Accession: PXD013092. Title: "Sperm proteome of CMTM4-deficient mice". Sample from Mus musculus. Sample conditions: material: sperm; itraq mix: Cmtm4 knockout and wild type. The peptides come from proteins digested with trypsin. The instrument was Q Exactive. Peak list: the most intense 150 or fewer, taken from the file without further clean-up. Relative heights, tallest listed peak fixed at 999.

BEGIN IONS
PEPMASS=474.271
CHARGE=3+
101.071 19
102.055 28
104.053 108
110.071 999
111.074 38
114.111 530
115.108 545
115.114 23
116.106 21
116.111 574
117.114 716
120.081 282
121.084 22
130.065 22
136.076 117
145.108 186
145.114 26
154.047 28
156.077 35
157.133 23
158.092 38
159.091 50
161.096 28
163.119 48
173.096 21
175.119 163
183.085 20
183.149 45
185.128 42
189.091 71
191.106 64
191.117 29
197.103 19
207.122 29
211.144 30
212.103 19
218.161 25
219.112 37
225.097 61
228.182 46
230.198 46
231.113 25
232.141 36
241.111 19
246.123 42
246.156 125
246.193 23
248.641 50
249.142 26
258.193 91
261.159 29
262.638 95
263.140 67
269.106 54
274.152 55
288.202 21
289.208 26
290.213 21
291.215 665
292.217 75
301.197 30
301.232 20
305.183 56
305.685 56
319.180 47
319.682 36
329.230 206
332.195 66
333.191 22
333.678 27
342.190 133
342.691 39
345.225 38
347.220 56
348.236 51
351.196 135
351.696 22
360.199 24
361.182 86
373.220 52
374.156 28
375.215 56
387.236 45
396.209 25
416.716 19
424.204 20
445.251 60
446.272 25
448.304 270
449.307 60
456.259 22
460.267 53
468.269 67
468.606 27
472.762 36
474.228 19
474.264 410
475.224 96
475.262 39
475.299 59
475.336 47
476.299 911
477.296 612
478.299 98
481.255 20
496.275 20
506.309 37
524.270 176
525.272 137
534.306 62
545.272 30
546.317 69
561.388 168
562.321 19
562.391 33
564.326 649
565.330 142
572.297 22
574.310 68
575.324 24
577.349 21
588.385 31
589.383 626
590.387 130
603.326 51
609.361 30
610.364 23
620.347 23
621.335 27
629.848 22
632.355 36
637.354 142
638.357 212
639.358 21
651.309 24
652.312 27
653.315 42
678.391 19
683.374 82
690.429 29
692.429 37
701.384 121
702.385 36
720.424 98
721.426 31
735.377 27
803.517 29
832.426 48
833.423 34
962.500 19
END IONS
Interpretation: [iTRAQ4plex]-LAFLMHSWK[iTRAQ4plex]
Probability: 0.99
Modified residues: an iTRAQ 4-plex tag on the N-terminus and an iTRAQ 4-plex tag on K9; Matched intensity: 69%; Bonds covered: 8 of 8; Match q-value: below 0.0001; Source protein: Cysteine--tRNA ligase, cytoplasmic (Cars1, Q9ER72); Stretches of unproven order: none
Peaks accounted for: [(104.053, "M immonium"), (110.071, "H immonium"), (111.074, "H immonium iso1"), (114.111, "tag reporter"), (115.108, "tag reporter"), (115.114, "tag reporter"), (116.106, "tag reporter"), (116.111, "tag reporter"), (117.114, "tag reporter"), (120.081, "F immonium"), (121.084, "F immonium iso1"), (145.108, "whole tag"), (159.091, "W immonium"), (191.117, "AF-CO internal"), (197.103, "HS-CO internal"), (219.112, "AF internal"), (225.097, "HS internal"), (230.198, "a1"), (241.111, "MH-CO internal"), (258.193, "b1"), (261.159, "FL internal"), (269.106, "MH internal"), (274.152, "y3-NH3++"), (291.215, "y1"), (292.217, "y1 iso1"), (301.232, "a2"), (329.230, "b2"), (332.195, "AFL internal"), (342.190, "y4-H2O++"), (342.691, "y4-H2O++ iso1"), (351.196, "y4++"), (351.696, "y4++ iso1"), (416.716, "y5++"), (448.304, "a3"), (449.307, "a3 iso1"), (460.267, "y2-NH3"), (468.269, "prec-H2O+++"), (468.606, "prec-H2O+++ iso1"), (476.299, "b3"), (477.296, "y2"), (478.299, "y2 iso1"), (546.317, "y3-H2O"), (561.388, "a4"), (562.391, "a4 iso1"), (564.326, "y3"), (565.330, "y3 iso1"), (589.383, "b4"), (590.387, "b4 iso1"), (683.374, "y4-H2O"), (692.429, "a5"), (701.384, "y4"), (702.385, "y4 iso1"), (720.424, "b5"), (721.426, "b5 iso1"), (832.426, "y5"), (833.423, "y5 iso1")]